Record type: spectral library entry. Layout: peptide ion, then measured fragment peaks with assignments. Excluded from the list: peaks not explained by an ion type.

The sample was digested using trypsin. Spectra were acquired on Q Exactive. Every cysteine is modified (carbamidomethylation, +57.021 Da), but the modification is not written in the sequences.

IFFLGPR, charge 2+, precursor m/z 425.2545
112.087 1 R-NH3 immonium
120.081 100 F immonium
127.087 2 int. GP-CO
155.082 3 int. GP
158.093 3 y(1)-NH3
175.119 9 y(1)
233.165 47 a(2)
255.145 13 y(2)-NH3
261.161 13 b(2)
267.150 8 int. FF-CO
295.144 5 int. FF
312.168 22 y(3)-NH3
318.180 2 int. FLG
329.193 18 y(3)
442.277 30 y(4)
589.348 79 y(5)
736.413 39 y(6)
Assignment confidence: very strong

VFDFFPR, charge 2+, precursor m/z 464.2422
112.087 2 R-NH3 immonium
120.082 100 F immonium
158.093 5 y(1)-NH3
175.119 12 y(1)
219.150 27 a(2)
235.109 7 int. FD-CO
247.145 3 b(2)
255.146 34 y(2)-NH3
263.103 11 int. FD
272.172 12 y(2)
362.171 2 b(3)
402.213 5 y(3)-NH3
410.172 2 int. FDF
419.242 8 y(3)
566.311 51 y(4)
681.337 39 y(5)
828.406 21 y(6)
Assignment confidence: very strong

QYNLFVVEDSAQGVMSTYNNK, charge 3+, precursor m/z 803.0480
101.070 38 a(1)
102.056 19 E immonium
104.054 27 M immonium
120.082 39 F immonium
129.103 59 y(1)-H2O
136.076 74 Y immonium
147.114 18 y(1)
201.124 24 int. VE-CO
228.135 24 int. NL
229.118 26 int. VE
261.157 49 y(2)
264.135 20 a(2)
278.114 37 int. YN
292.130 22 b(2)
344.148 23 int. VED
358.176 27 y(3)-NH3
375.202 89 y(3)
388.162 22 b(3)-H2O
389.146 91 b(3)-NH3
406.173 36 b(3)
502.232 58 b(4)-NH3
519.259 28 b(4)
538.263 53 y(4)
639.311 38 y(5)
649.303 42 b(5)-NH3
666.328 29 b(5)
726.344 72 y(6)
748.373 34 b(6)-NH3
765.393 54 b(6)
857.383 100 y(7)
1013.475 67 y(9)
1124.503 22 y(10)-NH3
Assignment confidence: very strong

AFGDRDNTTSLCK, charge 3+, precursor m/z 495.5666
120.082 100 F immonium
129.103 20 y(1)-H2O
130.087 12 y(1)-NH3
133.043 14 C(cam) immonium
147.114 16 y(1)
173.130 2 int. SL-CO
191.118 37 a(2)
201.124 2 int. SL
203.103 6 int. TT
219.114 3 b(2)
289.135 4 y(2)-H2O
290.117 4 y(2)-NH3
307.145 26 y(2)
420.230 3 y(3)
444.188 2 int. GDRD
507.261 5 y(4)
608.308 2 y(5)
1248.564 2 y(11)-H2O
1249.567 3 y(11)-H2O M+1
1266.578 22 y(11)
Assignment confidence: very strong

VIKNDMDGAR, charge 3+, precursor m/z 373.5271
101.070 6 int. GA-CO
101.108 4 K immonium
104.054 23 M immonium
129.066 5 int. GA
158.093 24 y(1)-NH3
173.056 9 int. DG
175.119 50 y(1)
185.166 35 a(2)
230.077 6 int. ND
244.094 5 int. DGA
286.152 9 y(3)-NH3
303.178 100 y(3)
358.173 13 int. KND
401.181 9 y(4)-NH3
418.207 44 y(4)
549.248 23 y(5)
570.327 6 b(5)
646.264 19 y(6)-H2O
664.273 17 y(6)
761.290 11 y(7)-NH3
778.317 62 y(7)
906.413 14 y(8)
Assignment confidence: very strong